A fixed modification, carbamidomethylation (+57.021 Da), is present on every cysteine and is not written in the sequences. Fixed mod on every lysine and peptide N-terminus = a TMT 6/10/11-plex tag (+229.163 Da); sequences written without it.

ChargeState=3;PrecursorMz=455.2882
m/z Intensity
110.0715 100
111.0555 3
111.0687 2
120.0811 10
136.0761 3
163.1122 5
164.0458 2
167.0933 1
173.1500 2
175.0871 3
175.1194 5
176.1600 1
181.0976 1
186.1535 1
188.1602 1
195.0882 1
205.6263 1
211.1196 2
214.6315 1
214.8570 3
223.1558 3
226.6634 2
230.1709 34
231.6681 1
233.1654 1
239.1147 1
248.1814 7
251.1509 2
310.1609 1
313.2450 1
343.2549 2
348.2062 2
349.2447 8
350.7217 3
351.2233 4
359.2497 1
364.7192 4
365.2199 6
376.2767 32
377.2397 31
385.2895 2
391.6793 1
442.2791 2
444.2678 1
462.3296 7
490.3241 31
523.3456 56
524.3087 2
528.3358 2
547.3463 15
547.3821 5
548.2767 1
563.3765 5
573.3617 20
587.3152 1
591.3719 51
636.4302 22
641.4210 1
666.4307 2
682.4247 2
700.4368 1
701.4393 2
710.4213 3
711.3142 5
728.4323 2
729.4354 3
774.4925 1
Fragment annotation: imm(H) (110.0715); imm(F) (120.0811); int(TH-CO) (211.1196); int(HL-CO) (223.1558); intact tag (230.1709); int(TH) (239.1147); int(HL) (251.1509); a1 (349.2447); y1-NH3 (359.2497); b4(2+) (364.7192); y1 (376.2767); b1 (377.2397); a2 (462.3296); b2 (490.3241); y2 (523.3456); a3 (563.3765); b3-H2O (573.3617); b3 (591.3719); y3 (636.4302); a4 (700.4368); b4-H2O (710.4213); b4 (728.4323)
Best hit: FITHLFK
Reliability: secure
Modifications: only the fixed ones | Error: -0.1 ppm | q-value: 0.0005 | Organism: Homo sapiens

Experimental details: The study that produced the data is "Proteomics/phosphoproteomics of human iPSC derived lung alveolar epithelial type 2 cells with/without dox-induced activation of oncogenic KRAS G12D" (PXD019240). The biological material was derived from Homo sapiens. Sample conditions: strain: iPSC line with NKX2-1 GFP and SFTPC tdTomato reporters; material: iPSC-derived alveolar epithelial type 2 cells; genotype: doxycycline-inducible KRAS G12D in AAVS1; extract: whole proteome; tmt mix: doxycycline vs vehicle. Protease: trypsin. The data come from Q Exactive HF-X. Multiply charged fragments may be listed at their singly charged m/z, since the data were charge-deconvoluted.